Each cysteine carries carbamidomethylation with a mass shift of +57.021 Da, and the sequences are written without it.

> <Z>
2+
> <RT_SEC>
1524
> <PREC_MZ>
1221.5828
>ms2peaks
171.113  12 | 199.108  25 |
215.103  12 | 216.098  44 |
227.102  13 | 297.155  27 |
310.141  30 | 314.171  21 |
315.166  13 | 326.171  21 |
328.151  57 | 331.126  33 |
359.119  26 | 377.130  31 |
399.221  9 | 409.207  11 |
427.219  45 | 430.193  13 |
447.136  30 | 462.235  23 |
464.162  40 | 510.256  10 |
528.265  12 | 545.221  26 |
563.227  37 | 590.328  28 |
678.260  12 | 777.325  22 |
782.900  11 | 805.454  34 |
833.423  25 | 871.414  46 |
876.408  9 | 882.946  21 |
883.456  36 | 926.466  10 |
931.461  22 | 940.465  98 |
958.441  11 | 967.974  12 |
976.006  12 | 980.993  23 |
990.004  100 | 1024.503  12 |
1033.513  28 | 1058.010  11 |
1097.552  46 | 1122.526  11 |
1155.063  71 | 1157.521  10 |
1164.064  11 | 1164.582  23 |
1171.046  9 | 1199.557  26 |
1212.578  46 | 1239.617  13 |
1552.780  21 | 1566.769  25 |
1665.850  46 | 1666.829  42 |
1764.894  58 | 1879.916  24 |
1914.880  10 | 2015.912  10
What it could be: unknown
Measured neutral mass: 2441.151 Da

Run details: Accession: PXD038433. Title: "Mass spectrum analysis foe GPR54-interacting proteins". Material from Mus musculus was analysed. Conditions of this sample: strain: RAW264.7; material: macrophage cell line whole-cell lysate; time: 20 minutes; extract: anti-Gpr54 immunoprecipitation, on-bead tryptic digest. The digest was prepared with trypsin. Fragmentation: HCD; instrument: Q Exactive.